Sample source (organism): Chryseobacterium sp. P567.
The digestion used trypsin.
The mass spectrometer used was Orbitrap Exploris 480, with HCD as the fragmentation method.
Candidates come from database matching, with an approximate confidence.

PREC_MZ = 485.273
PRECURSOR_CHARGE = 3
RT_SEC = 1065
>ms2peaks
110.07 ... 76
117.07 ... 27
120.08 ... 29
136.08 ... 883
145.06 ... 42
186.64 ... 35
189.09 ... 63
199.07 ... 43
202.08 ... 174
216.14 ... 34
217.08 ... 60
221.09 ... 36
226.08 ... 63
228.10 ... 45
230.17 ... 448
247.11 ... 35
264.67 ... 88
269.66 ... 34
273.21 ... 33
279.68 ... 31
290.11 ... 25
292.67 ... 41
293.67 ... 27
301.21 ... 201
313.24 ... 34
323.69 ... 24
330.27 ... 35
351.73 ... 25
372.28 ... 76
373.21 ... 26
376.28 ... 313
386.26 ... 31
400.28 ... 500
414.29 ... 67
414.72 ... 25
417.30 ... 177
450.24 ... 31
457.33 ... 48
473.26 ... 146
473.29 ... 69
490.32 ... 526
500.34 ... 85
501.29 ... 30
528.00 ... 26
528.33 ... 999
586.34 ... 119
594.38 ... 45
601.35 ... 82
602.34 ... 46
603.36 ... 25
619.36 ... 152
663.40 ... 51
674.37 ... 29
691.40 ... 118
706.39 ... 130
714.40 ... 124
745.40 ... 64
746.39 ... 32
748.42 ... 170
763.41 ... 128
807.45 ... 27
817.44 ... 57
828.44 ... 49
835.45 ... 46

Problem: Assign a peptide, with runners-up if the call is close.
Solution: [+229.1629]-AVQYGSENK[+229.1629] - 99%

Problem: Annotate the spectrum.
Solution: 117.07 -> GS-CO internal | 136.08 -> immonium Y | 145.06 -> GS internal | 189.09 -> SE-CO internal | 199.07 -> SE-H2O internal | 217.08 -> SE internal | 221.09 -> YG internal | 230.17 -> whole tag | 273.21 -> a1 | 301.21 -> b1 | 372.28 -> a2 | 373.21 -> y5-H2O(2+) | 376.28 -> y1 | 400.28 -> b2 | 473.29 -> y2-NH3 | 490.32 -> y2 | 500.34 -> a3 | 528.33 -> b3 | 601.35 -> y3-H2O | 602.34 -> y3-NH3 | 619.36 -> y3 | 663.40 -> a4 | 674.37 -> b4-NH3 | 691.40 -> b4 | 706.39 -> y4 | 745.40 -> y5-H2O | 746.39 -> y5-NH3 | 748.42 -> b5 | 763.41 -> y5 | 807.45 -> a6 | 817.44 -> b6-H2O | 835.45 -> b6

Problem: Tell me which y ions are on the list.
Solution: y1, y2, y3, y4 and y5.

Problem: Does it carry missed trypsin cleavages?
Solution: Missed sites: 0.

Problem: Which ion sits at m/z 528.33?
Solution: Ion b3 is the peak at m/z 528.33: the first 3 residues (AVQ), charge 1+.